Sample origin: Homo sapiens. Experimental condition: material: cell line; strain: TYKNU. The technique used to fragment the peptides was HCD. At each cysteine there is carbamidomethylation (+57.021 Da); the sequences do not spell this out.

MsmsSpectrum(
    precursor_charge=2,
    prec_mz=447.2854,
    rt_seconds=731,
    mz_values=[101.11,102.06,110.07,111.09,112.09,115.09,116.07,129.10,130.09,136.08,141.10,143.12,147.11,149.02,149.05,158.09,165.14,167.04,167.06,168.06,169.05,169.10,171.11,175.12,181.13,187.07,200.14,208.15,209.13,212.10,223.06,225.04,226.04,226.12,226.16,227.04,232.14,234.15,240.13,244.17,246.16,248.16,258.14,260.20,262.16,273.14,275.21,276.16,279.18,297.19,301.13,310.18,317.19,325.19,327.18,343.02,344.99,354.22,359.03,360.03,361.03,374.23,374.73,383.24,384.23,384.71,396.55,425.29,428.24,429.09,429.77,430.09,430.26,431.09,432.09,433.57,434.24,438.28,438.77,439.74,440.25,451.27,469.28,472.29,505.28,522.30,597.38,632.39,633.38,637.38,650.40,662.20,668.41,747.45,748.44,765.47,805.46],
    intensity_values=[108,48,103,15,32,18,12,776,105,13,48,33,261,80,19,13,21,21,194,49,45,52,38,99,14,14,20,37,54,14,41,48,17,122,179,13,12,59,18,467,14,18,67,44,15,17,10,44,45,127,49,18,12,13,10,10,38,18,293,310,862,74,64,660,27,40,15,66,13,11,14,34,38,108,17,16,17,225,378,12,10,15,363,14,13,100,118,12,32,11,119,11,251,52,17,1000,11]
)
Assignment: KPAKPQPK
Match confidence: 99%
Modified residues: none
Calculated monoisotopic mass: 892.5494 Da
Mass error: +7.6 ppm
Cleavages seen: 6 of 7
Measured neutral mass: 892.556 Da
Order taken from the database: P5-Q6
Fragment matches:
101.11 → a1
129.10 → y1-H2O
130.09 → y1-NH3
141.10 → internal PA-CO
147.11 → y1
169.10 → internal PA
200.14 → internal AK
208.15 → b2-H2O
209.13 → b2-NH3
226.12 → internal PQ
226.16 → b2
244.17 → y2
279.18 → b3-H2O
297.19 → b3
317.19 → b6-NH3^2+
354.22 → y3-H2O
374.23 → b7^2+
374.73 → y7-NH3^2+
383.24 → y7^2+
425.29 → b4
438.28 → parent-H2O^2+
438.77 → parent-NH3^2+
451.27 → y4-H2O
469.28 → y4
522.30 → internal PAKPQ
597.38 → y5
632.39 → b6-H2O
633.38 → b6-NH3
650.40 → b6
668.41 → y6
747.45 → b7
748.44 → y7-NH3
765.47 → y7